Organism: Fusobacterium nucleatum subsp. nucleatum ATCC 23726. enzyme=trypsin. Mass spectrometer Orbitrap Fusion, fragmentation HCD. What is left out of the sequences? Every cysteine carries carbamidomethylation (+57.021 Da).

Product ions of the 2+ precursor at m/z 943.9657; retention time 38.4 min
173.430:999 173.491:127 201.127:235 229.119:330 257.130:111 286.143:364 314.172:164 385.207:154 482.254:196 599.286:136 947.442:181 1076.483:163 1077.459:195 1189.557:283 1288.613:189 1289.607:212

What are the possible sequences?
DLGVDVVLECTGFFTSK
Conf.: high
Other possibilities: none

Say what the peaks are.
[(286.143, "b3"), (229.119, "b2"), (1189.557, "y10"), (201.127, "a2"), (1289.607, "y11 isotope"), (482.254, "y4"), (1288.613, "y11"), (947.442, "y8"), (314.172, "internal VDV"), (1076.483, "y9"), (385.207, "b4")]

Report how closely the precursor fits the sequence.
Using the theoretical m/z of 943.9639, one obtains an error of +1.9 ppm.

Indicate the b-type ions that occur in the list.
b2, b3 and b4.

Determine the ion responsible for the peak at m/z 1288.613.
The peak at m/z 1288.613 comes from y11, that is, the last 11 residues (VLECTGFFTSK), charge 1+.

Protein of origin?
Glyceraldehyde-3-phosphate dehydrogenase (gap, D5RAR0), residues 87 to 103.